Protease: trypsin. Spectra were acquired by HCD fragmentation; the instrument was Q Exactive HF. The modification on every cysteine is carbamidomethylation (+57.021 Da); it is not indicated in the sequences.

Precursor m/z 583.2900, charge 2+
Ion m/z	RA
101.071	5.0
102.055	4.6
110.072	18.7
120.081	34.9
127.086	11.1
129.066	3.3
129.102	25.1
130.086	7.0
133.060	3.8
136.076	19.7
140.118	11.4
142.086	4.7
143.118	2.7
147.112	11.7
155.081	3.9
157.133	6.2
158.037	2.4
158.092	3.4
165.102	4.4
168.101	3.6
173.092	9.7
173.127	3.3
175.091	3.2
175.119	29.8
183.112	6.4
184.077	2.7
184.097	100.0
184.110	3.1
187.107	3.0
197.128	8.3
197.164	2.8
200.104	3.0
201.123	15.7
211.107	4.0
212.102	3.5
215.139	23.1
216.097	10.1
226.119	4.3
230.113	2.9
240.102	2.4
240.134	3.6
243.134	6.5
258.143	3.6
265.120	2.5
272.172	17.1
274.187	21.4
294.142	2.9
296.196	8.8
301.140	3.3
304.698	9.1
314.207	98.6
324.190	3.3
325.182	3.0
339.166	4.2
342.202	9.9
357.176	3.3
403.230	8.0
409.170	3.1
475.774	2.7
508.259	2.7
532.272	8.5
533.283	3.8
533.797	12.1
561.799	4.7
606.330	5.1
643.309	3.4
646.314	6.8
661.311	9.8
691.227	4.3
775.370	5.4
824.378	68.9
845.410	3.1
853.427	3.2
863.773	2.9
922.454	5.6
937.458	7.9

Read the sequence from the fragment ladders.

A neutral mass of 1164.565 Da follows from the precursor at m/z 583.2900 with charge 2+.

In the y series, reading runs from the C-terminus and begins at water plus a proton (19.018):
y1 175.119: +156.101 = R
y2 274.187: +99.068 = V
y3 403.230: +129.043 = E
y4 532.272: +129.042 = E
y5 661.311: +129.039 = E
y6 824.378: +163.067 = Y
y7 937.458: +113.080 = L/I
From the last y ion to the whole peptide (MH+): 228.11 = a gap that could be D + L/I, or E + V

These steps get as far as {228.11}LYEEEVR, leaving the gaps open. Read L as L or I.

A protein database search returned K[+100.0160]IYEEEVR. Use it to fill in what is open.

K[+100.0160] weighs 228.111, for the gap of 228.11.
Total: 1164.566 Da calculated, 1164.565 Da from the precursor.

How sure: 99%
Annotated peaks:
* 175.119 = y1
* 274.187 = y2
* 403.230 = y3
* 532.272 = y4
* 661.311 = y5
* 824.378 = y6
* 937.458 = y7
* 342.202 = b2
* 158.092 = y1-NH3
* 643.309 = y5-H2O
* 324.190 = b2-H2O
* 201.123 = a1
* 314.207 = a2
* 102.055 = E immonium
* 136.076 = Y immonium